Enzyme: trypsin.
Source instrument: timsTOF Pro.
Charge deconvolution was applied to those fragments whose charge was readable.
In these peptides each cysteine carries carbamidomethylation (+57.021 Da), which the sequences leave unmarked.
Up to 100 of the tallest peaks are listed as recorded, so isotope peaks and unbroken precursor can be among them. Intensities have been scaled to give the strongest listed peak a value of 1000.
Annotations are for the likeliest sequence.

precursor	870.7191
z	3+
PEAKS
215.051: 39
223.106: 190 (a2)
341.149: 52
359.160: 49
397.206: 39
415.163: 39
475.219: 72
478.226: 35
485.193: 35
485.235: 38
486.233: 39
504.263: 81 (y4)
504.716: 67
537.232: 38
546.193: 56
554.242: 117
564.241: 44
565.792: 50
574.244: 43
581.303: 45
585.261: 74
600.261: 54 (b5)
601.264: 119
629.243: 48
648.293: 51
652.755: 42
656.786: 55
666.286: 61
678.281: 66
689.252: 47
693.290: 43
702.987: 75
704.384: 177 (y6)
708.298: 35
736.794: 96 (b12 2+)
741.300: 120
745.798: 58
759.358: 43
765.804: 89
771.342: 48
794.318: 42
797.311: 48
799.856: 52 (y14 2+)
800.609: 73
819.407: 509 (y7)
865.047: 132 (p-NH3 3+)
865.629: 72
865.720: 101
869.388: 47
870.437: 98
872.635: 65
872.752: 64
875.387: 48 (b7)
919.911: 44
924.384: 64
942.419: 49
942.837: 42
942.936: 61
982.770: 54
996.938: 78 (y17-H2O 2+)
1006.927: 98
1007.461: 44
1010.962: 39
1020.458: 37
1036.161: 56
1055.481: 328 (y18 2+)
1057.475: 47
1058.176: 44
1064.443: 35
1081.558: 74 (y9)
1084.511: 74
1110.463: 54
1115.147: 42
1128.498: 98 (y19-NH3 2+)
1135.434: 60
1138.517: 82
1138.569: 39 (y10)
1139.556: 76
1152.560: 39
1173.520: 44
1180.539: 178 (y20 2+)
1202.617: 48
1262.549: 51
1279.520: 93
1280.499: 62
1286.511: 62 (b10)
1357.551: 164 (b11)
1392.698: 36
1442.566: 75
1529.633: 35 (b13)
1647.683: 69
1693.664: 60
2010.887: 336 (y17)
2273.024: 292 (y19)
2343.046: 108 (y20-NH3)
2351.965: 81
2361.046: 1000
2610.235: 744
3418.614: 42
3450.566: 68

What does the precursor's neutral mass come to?
Mass (neutral) 2609.135 Da, computed as (m/z − 1.00728) × 3.

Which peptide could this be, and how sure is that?
SYSYVQFHCNADGYVDSIEDIK 0.99